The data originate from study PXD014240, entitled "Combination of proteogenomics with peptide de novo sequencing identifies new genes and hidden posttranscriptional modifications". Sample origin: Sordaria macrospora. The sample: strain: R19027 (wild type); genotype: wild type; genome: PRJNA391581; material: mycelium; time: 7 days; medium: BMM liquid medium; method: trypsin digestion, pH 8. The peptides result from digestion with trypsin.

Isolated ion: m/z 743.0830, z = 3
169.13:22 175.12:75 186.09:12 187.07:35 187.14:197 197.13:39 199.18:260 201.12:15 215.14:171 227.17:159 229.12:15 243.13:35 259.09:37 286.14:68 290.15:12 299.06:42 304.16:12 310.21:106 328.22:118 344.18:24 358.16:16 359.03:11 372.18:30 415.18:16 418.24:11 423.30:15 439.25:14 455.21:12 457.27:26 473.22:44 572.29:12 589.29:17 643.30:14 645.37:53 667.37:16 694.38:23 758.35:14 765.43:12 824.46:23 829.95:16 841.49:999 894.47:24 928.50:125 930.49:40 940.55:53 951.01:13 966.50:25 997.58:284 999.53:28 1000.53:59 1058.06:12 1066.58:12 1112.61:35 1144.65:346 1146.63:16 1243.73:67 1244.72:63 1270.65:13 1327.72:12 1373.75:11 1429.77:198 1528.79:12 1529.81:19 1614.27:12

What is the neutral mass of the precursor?
(m/z − 1.00728) × 3 = 2226.227 Da.

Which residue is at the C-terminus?
Residue: arginine (R).

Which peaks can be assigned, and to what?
[(175.12, "y1"), (290.15, "y2"), (418.24, "y3"), (645.37, "y5"), (841.49, "y7"), (940.55, "y8"), (997.58, "y9"), (1144.65, "y10"), (1429.77, "y13"), (227.17, "b2"), (328.22, "b3"), (824.46, "y7-NH3"), (310.21, "b3-H2O"), (423.30, "b4-H2O"), (966.50, "b9-H2O"), (199.18, "a2"), (169.13, "int VP-CO"), (187.07, "int GE"), (187.14, "int LT-CO"), (197.13, "int VP"), (201.12, "int EV-CO"), (215.14, "int LT"), (229.12, "int EV"), (243.13, "int LE"), (259.09, "int EE"), (286.14, "int EVG"), (304.16, "int VFG"), (344.18, "int TLE"), (372.18, "int LEE"), (415.18, "int EEVG"), (457.27, "int LTLE"), (473.22, "int TLEE"), (667.37, "int PVNLKD")]

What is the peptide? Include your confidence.
LLTLEEVGEVFGVPVNLKDR
Reliability: 99%

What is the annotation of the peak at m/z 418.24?
That peak, m/z 418.24, is y3: the last 3 residues (KDR), charge 1+.

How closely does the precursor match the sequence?
The calculated m/z equals 743.0826; accordingly, the error equals +0.5 ppm.